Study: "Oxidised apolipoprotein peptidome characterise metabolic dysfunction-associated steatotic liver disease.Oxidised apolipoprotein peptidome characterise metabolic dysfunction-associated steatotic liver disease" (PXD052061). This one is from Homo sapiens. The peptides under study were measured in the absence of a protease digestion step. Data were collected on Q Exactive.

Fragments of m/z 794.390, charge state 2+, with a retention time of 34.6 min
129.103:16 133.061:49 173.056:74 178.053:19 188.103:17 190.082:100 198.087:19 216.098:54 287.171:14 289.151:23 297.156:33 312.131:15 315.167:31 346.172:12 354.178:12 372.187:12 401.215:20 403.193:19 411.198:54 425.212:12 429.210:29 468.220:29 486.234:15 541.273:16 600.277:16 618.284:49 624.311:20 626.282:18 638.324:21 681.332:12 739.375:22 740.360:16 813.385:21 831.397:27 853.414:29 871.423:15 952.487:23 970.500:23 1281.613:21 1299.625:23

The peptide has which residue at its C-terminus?
N (asparagine).

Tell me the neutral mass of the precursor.
M = (m/z − 1.00728) × 2 = 1586.765 Da.

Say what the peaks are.
133.061 -> y1, 173.056 -> y2-NH3, 188.103 -> a2, 190.082 -> y2, 198.087 -> b2-H2O, 216.098 -> b2, 287.171 -> a3, 289.151 -> y3, 297.156 -> b3-H2O, 315.167 -> b3, 346.172 -> y4, 354.178 -> b4-H2O, 372.187 -> b4, 401.215 -> a5, 403.193 -> y5, 411.198 -> b5-H2O, 429.210 -> b5, 486.234 -> y6-H2O, 600.277 -> y8-H2O, 618.284 -> y8, 739.375 -> b9-H2O, 740.360 -> b9-NH3, 813.385 -> y11-H2O, 831.397 -> y11, 853.414 -> b11-H2O, 871.423 -> b11, 952.487 -> b12-H2O, 970.500 -> b12, 1281.613 -> b17-H2O, 1299.625 -> b17

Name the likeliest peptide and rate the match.
NTVGGTGGIGGVGGTGGVGN
Match confidence: 99%
Not ruled out: none in contention

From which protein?
Multimerin-1 (MMRN1, Q13201), residues 157 to 176.